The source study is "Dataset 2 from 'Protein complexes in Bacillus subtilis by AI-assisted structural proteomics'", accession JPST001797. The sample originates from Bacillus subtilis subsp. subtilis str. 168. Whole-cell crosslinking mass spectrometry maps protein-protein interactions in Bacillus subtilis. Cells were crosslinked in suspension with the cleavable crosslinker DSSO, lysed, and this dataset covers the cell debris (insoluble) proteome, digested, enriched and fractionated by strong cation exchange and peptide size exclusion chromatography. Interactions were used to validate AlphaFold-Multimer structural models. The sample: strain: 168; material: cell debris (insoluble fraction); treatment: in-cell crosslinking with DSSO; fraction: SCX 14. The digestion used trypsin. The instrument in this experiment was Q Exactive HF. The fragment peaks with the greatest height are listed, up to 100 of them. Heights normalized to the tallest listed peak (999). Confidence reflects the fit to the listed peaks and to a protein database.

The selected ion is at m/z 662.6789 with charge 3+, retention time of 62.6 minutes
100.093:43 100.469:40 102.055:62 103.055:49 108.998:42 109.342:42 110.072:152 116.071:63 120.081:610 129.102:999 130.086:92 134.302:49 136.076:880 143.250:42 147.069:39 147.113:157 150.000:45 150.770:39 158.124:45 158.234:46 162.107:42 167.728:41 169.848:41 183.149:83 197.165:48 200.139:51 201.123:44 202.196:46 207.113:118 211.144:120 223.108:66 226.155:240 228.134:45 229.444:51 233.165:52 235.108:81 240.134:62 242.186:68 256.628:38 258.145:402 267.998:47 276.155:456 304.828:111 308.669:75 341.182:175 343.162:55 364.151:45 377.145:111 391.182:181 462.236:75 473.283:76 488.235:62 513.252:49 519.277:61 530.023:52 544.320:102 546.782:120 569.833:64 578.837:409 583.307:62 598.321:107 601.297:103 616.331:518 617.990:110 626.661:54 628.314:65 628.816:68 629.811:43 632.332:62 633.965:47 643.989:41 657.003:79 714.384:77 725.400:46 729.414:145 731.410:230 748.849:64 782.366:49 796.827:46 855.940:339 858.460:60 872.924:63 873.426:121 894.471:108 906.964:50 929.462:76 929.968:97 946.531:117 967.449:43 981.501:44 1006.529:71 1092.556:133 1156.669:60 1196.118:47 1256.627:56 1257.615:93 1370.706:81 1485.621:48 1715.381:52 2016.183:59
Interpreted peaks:
y1	147.11
y2	276.16
y3	391.18
y4	519.28
y5	616.33
y5^2	308.67
y6	729.41
y7	858.46
y9	1092.56
y9^2	546.78
y10^2	628.31
y14^2	872.92
y15^2	929.46
b2	242.19
b6	731.41
b7	894.47
b8	981.50
b10	1257.62
b11	1370.71
b14^2	855.94
y1-18	129.10
y1-17	130.09
y2-18	258.15
y5-18	598.32
b5-17	601.30
b6-17	714.38
precursor-17^3	657.00
internal LP-28	183.15
internal NL-28	200.14
internal SF-28	207.11
internal LP	211.14
internal PK	226.16
internal NL	228.13
internal SF	235.11
internal PKD	341.18
internal DNL	343.16
internal SFE	364.15
internal FDN	377.15
imm(E)	102.06
imm(F)	120.08
imm(Y)	136.08
y10^2 13C	628.82
y14^2 13C	873.43
y15^2 13C	929.97
Best candidate: KLFDNLYSFELPKDEK - near certain, 99%
Monoisotopic mass: 1985.0146 Da
Precursor error: +0.1 ppm
Intensity explained: 69%
Cleavages seen: 12 of 15